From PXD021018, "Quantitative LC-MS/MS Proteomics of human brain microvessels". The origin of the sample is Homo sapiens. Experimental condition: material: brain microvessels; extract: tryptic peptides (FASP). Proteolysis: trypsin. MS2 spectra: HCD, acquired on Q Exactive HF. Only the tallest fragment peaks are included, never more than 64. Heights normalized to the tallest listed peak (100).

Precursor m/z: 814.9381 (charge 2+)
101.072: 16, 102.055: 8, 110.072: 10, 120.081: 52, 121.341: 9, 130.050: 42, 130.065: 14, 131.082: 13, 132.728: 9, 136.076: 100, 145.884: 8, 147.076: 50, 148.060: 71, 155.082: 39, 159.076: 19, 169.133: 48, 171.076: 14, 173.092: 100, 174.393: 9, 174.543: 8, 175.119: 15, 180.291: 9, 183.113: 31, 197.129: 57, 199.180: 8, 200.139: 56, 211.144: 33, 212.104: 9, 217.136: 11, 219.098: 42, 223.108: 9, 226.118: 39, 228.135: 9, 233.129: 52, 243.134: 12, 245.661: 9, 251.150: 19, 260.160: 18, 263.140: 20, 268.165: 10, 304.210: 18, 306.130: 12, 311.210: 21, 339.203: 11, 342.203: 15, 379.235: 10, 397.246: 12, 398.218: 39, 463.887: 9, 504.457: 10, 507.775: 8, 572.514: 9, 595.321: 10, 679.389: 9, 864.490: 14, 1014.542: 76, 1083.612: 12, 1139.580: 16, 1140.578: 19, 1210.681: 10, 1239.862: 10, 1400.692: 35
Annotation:
- 148.060: y1
- 219.098: y2
- 306.130: y3
- 251.150: b2
- 398.218: b3
- 679.389: b6
- 1014.542: b9
- 507.775: b9++
- 130.050: y1-H2O
- 268.165: internal APV
- 397.246: internal PVIS
- 102.055: imm. E
- 110.072: imm. H
- 120.081: imm. F
- 136.076: imm. Y
Best hit: IHFPLATYAPVISAE (confidence 99%)
Calculated mass: 1627.8610 Da
Explained intensity: 34%
Bond coverage: 7 of 14
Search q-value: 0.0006
Measured neutral mass: 1627.862 Da
Specificity: one end was not made by the enzyme
Residues the ladder does not order: I1-H2, P4-A6, T7-A9, P10-I12